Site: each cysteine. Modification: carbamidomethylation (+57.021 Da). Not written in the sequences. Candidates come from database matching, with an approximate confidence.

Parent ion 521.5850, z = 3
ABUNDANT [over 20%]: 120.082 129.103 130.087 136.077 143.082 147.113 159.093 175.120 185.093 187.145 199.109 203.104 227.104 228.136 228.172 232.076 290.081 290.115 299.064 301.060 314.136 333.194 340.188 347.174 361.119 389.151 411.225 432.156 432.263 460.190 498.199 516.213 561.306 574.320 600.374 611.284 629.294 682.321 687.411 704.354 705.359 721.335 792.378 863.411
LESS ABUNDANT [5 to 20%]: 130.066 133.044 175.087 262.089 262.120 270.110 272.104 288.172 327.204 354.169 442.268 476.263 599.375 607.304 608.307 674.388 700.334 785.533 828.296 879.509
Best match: W[+15.9949]SPELAAACEVWK
Reliability: fair, 75%
Lower-ranked matches: none in contention
Neutral mass: 1561.733 Da
Fragment annotation:
m/z 129.10: y1-H2O
m/z 130.09: y1-NH3
m/z 133.04: Imm-C(cam)
m/z 147.11: y1
m/z 159.09: Imm-W
m/z 175.09: a1
m/z 262.12: a2
m/z 272.10: b2-H2O
m/z 290.12: b2
m/z 314.14: int(SPE)
m/z 327.20: int(LAAA)
m/z 333.19: y2
m/z 340.19: int(PEL)
m/z 361.12: int(ACE)
m/z 389.15: int(CEV)
m/z 411.23: int(PELA)
m/z 432.16: int(AACE)
m/z 432.26: y3
m/z 460.19: int(ACEV)
m/z 498.20: b4-H2O
m/z 516.21: b4
m/z 561.31: y4
m/z 611.28: b5-H2O
m/z 629.29: b5
m/z 682.32: b6-H2O
m/z 700.33: b6
m/z 721.34: y5
m/z 792.38: y6
m/z 863.41: y7

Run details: Species sampled: Arabidopsis thaliana. Recorded for this sample: strain: Col-0; genotype: wild type; material: seedlings (cotyledons); treatment: none (no lincomycin); time: 6 days after sowing; extract: soluble protein fraction. The protease here was trypsin. The mass spectrometer was Q Exactive.